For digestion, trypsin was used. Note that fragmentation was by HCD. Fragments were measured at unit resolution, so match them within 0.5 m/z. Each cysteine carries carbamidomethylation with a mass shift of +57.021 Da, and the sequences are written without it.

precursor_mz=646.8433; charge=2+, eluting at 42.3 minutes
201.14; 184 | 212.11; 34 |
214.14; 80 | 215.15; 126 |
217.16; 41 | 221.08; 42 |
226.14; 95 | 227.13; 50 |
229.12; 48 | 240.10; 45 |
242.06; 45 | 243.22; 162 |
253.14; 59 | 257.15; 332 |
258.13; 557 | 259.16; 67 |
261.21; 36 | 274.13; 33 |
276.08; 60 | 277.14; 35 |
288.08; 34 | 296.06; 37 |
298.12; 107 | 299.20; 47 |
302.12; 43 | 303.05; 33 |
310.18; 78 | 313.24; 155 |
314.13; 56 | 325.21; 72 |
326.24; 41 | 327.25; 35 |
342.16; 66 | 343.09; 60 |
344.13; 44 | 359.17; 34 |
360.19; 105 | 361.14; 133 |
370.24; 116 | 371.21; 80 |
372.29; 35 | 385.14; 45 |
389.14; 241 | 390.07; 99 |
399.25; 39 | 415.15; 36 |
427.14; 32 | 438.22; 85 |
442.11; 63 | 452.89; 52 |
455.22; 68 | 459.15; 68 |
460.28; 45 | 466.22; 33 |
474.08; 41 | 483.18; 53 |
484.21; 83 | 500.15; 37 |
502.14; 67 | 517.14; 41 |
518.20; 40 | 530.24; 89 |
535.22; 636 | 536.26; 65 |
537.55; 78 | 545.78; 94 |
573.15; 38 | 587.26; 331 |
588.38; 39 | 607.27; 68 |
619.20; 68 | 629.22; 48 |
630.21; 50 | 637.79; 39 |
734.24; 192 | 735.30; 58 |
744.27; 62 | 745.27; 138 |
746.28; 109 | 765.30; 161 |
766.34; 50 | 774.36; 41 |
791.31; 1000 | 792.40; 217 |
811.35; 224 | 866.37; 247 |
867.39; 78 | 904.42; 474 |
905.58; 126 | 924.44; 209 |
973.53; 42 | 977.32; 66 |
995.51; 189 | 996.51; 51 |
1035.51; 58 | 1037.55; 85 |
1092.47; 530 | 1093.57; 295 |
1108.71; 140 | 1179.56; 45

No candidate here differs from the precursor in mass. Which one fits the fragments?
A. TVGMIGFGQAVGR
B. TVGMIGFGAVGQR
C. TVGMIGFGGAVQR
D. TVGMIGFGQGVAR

Answer: B (TVGMIGFGAVGQR).

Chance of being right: 99%
Fragment assignments:
- 201.14: b2
- 240.10: b3-18
- 258.13: b3
- 342.16: y3-18
- 360.19: y3
- 361.14: a4
- 389.14: b4
- 459.15: y4
- 484.21: b5-18
- 502.14: b5
- 530.24: y5
- 587.26: y6
- 588.38: y6 iso1
- 734.24: y7
- 745.27: b8-18
- 774.36: y8-17
- 791.31: y8
- 792.40: y8 iso1
- 904.42: y9
- 905.58: y9 iso1
- 1035.51: y10
- 1092.47: y11
- 1093.57: y11 iso1